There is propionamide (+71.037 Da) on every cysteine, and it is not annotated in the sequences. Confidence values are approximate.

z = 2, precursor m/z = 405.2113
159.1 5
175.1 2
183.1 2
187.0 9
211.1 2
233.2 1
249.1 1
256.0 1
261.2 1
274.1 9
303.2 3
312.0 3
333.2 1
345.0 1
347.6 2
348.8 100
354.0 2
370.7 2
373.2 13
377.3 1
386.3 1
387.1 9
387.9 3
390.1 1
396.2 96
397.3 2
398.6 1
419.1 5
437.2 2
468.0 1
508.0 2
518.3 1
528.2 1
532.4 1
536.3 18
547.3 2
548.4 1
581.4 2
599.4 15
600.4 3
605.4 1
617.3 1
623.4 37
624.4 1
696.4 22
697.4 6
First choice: DASYVVR
Chance of being right: 99%
Mods: none; Molecular formula: C35H56N10O12; Calculated mass: 808.4079 Da; Bond coverage: 5 of 6; Precursor neutral mass: 808.408 Da
Ion assignments:
159.1  a(2)
175.1  y(1)
187.0  b(2)
274.1  b(3) or y(2)
303.2  y(5)-H2O 2+
347.6  y(6) 2+
373.2  y(3)
396.2  prec-H2O 2+
419.1  b(4)-H2O
437.2  b(4)
536.3  y(4)
623.4  y(5)
624.4  y(5) isotope

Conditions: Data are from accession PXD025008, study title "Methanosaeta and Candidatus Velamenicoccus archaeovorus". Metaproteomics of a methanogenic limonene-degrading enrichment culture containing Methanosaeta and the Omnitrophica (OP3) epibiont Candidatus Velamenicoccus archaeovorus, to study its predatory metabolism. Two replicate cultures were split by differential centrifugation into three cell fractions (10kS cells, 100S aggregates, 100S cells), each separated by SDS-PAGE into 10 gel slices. Experimental condition: run type: fraction series; organism: Methanosaeta and Candidatus Velamenicoccus archaeovorus (enrichment culture); material: cells; medium: methanogenic medium with limonene as carbon source; extract: 10 000 S pellet (10kS cells); fraction: gel slice 02. Proteins were cut into peptides with trypsin. Spectra were recorded on LTQ Orbitrap Velos using CID fragmentation. Fragment masses are of low resolution, good to about 0.5 m/z.